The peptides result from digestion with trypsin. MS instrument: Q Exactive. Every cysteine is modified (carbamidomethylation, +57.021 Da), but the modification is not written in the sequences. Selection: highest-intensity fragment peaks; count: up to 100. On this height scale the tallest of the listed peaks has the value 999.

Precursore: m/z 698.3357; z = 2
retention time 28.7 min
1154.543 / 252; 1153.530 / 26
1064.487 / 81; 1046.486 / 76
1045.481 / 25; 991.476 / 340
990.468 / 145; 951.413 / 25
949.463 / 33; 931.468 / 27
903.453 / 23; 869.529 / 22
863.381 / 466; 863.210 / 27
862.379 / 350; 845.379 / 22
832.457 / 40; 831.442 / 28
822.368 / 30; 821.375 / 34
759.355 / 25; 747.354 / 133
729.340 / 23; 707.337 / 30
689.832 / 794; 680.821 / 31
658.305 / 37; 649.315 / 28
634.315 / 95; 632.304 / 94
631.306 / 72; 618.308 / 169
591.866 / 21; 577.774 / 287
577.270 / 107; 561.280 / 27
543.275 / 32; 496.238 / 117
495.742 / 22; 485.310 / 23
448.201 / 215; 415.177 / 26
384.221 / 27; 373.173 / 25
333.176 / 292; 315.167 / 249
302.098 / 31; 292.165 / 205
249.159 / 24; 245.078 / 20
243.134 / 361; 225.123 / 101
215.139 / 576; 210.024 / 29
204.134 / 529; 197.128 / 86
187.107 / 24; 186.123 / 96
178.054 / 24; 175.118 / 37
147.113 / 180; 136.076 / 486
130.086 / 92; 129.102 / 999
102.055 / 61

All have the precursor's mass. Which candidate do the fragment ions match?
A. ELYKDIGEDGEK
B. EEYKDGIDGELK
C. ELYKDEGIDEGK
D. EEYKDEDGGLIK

Option C. Tally of matched b and y ions: 11 for A, 2 for B, 14 for C and 1 for D.

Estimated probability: 99%
Peak assignments: 147.113 y1; 204.134 y2; 333.176 y3; 448.201 y4; 561.280 y5; 618.308 y6; 747.354 y7; 862.379 y8; 990.468 y9; 495.742 y9^2; 1153.530 y10; 577.270 y10^2; 243.134 b2; 649.315 b5; 129.102 y1-H2O; 130.086 y1-NH3; 186.123 y2-H2O; 187.107 y2-NH3; 315.167 y3-H2O; 543.275 y5-H2O; 729.340 y7-H2O; 225.123 b2-H2O; 631.306 b5-H2O; 1045.481 b9-H2O; 1046.486 b9-NH3; 102.055 a1; 215.139 a2; 689.832 precursor-NH3^2; 245.078 int(DE); 292.165 int(YK); 302.098 int(DEG); 373.173 int(KDE); 136.076 Y immonium